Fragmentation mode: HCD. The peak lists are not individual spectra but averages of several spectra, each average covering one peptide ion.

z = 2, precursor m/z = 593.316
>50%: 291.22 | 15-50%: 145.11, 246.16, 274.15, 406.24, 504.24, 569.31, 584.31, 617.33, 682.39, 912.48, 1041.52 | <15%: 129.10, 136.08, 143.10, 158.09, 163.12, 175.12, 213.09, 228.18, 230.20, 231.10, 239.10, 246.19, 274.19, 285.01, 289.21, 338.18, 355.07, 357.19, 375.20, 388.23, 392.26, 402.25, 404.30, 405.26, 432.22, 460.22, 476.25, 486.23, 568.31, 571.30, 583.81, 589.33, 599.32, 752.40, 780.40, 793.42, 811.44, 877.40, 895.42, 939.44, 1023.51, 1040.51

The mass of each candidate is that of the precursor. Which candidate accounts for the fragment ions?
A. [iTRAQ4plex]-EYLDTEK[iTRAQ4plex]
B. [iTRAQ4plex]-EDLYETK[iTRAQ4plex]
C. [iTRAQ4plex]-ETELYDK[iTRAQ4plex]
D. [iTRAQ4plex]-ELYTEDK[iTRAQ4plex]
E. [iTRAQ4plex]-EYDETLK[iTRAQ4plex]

The answer is C. Ion matches (b and y): 5 for A, 5 for B, 12 for C, 6 for D and 6 for E.

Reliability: secure, 99%
What each peak is:
* 136.08 = imm. Y
* 145.11 = intact tag
* 213.09 = internal TE-18
* 231.10 = internal TE
* 246.16 = a1
* 274.15 = b1
* 274.19 = y1-17
* 291.22 = y1
* 357.19 = b2-18
* 375.20 = b2
* 388.23 = y2-18
* 406.24 = y2
* 476.25 = a3
* 486.23 = b3-18
* 504.24 = b3
* 569.31 = y3
* 584.31 = p-18(2+)
* 589.33 = a4
* 599.32 = b4-18
* 617.33 = b4
* 682.39 = y4
* 752.40 = a5
* 780.40 = b5
* 793.42 = y5-18
* 811.44 = y5
* 877.40 = b6-18
* 895.42 = b6
* 912.48 = y6